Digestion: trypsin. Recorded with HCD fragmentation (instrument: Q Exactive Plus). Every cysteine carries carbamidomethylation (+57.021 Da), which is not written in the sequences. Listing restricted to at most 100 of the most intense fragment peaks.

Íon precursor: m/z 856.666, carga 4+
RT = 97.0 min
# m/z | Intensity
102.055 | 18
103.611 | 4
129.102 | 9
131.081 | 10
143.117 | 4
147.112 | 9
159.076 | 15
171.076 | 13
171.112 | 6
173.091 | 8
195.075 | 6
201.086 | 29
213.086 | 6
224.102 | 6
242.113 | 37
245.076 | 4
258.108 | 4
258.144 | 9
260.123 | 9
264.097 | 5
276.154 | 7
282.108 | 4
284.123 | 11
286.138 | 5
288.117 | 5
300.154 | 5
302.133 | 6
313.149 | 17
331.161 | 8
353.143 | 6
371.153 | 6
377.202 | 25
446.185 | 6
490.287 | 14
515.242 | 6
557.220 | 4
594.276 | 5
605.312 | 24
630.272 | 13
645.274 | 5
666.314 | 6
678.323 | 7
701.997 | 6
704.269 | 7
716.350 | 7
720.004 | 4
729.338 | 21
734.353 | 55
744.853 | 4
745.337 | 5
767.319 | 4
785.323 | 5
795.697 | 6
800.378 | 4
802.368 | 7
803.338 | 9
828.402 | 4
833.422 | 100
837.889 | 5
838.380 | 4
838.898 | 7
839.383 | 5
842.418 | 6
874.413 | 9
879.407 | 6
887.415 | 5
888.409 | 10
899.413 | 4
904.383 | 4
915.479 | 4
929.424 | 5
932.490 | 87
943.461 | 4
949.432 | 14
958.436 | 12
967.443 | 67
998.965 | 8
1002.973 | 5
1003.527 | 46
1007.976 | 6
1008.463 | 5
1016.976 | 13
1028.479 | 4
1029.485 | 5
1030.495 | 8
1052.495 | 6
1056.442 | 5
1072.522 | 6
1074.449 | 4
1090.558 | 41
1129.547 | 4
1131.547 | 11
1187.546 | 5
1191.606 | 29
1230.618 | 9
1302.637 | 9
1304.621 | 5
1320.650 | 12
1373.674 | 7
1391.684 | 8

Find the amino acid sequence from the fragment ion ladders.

From precursor m/z 856.666 and charge 4+, the neutral mass comes to 3422.635 Da.

From a start of water plus a proton (19.018), the y ions read from the C-terminal end:
y1 147.112: +128.094 = K
y2 276.154: +129.042 = E
y3 377.202: +101.048 = T
y4 490.287: +113.085 = L/I
y5 605.312: +115.025 = D
y6 734.353: +129.041 = E
y7 833.422: +99.069 = V
y8 932.490: +99.068 = V
y9 1003.527: +71.037 = A
y10 1090.558: +87.031 = S
y11 1191.606: +101.048 = T
y12 1320.650: +129.044 = E
y13 1391.684: +71.034 = A
How far from the last y ion to MH+? 2031.96 = a gap that this step does not resolve

b ions in order from the N-terminus, measured from a proton (1.007):
b2 159.076: +158.069 = a gap that may be A + S, or G + T (this step gives no order)
b3 260.123: +101.047 = T
b4 331.161: +71.038 = A
b5 446.185: +115.024 = D
b7 704.269: +258.084 = maybe E + E
b8 803.338: +99.069 = V
b9 904.383: +101.045 = T
b 1304.621: +400.238 = a gap that this step does not resolve

Across the two ladders, b 1304.621 to the complement of y 1391.684: 728.34 = a gap that this step does not resolve

The steps fix [158.069]TAD[258.084]VT[400.238][728.34]AETSAVVEDLTEK, where a mass stands for residues that they leave open. L = Leu or Ile.

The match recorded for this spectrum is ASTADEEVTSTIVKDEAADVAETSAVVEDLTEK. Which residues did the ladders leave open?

AS accounts for the 158.069 gap (calc. 158.069).
EE accounts for the 258.084 gap (calc. 258.085).
STIV accounts for the 400.238 gap (calc. 400.232).
KDEAADV accounts for the 728.34 gap (calc. 728.334).
Calculated mass 3422.631 Da; observed 3422.635 Da.

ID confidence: near certain
Ion assignments: 102.055 [immonium E]; 129.102 [y1-H2O]; 131.081 [a2]; 143.117 [internal VA-CO]; 147.112 [y1]; 159.076 [b2]; 171.112 [internal VA]; 173.091 [internal TA]; 201.086 [internal EA]; 242.113 [b3-H2O]; 245.076 [internal DE]; 258.108 [internal AAD]; 258.144 [y2-H2O]; 260.123 [b3]; 276.154 [y2]; 284.123 [internal AET-H2O]; 286.138 [internal ADV]; 288.117 [internal TAD]; 300.154 [internal VAE]; 302.133 [internal AET]; 313.149 [b4-H2O]; 331.161 [b4]; 377.202 [y3]; 446.185 [b5]; 490.287 [y4]; 557.220 [b6-H2O]; 605.312 [y5]; 704.269 [b7]; 716.350 [y6-H2O]; 734.353 [y6]; 785.323 [b8-H2O]; 803.338 [b8]; 833.422 [y7]; 838.898 [b16²⁺]; 874.413 [b17²⁺]; 904.383 [b9]; 932.490 [y8]; 958.436 [b19-H2O²⁺]; 967.443 [b19²⁺]; 1003.527 [y9]; 1007.976 [b20-H2O²⁺]; 1008.463 [b20-NH3²⁺]; 1016.976 [b20²⁺]; 1052.495 [b21²⁺]; 1074.449 [b11-H2O]; 1090.558 [y10]; 1187.546 [b12-H2O]; 1191.606 [y11]; 1302.637 [y12-H2O]; 1304.621 [b13]; 1320.650 [y12]; 1373.674 [y13-H2O]; 1391.684 [y13]